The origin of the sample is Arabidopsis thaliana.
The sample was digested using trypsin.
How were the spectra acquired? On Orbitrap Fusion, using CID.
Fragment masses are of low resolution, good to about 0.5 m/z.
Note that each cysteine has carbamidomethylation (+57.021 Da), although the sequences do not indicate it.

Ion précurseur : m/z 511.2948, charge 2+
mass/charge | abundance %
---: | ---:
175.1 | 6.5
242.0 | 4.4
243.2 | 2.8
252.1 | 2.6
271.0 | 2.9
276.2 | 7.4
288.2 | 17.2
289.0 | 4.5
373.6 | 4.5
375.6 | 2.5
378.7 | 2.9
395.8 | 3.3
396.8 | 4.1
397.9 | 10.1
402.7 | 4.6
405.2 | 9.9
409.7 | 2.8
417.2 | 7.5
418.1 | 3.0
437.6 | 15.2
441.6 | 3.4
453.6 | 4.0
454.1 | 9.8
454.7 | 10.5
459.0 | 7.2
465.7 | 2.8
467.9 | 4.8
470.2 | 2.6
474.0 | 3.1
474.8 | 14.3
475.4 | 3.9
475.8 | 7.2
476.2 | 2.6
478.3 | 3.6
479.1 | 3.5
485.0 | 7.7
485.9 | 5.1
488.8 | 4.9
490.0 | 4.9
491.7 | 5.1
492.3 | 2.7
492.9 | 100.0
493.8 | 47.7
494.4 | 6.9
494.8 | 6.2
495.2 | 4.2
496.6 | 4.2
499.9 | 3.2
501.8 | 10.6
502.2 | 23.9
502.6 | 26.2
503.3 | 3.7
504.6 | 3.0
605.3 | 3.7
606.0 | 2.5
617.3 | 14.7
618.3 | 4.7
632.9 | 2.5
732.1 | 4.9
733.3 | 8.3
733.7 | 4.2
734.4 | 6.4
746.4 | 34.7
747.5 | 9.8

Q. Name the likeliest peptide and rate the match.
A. FKESIKNR
Assignment confidence: secure

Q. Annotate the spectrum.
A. 746.4 [y(6)], 502.2 [prec-H2O 2+], 437.6 [y(7) 2+], 617.3 [y(5)], 405.2 [b(3)], 747.5 [y(6) M+1], 733.3 [b(6)], 417.2 [y(3)], 276.2 [b(2)], 175.1 [y(1)], 618.3 [y(5) M+1], 605.3 [b(5)], 418.1 [y(3) M+1]

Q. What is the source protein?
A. 1-aminocyclopropane-1-carboxylate oxidase 4 (ACO4, Q06588), residues 65 to 72.

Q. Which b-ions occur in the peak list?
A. b2, b3, b5 and b6.

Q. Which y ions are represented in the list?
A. y1, y3, y5, y6 and y7.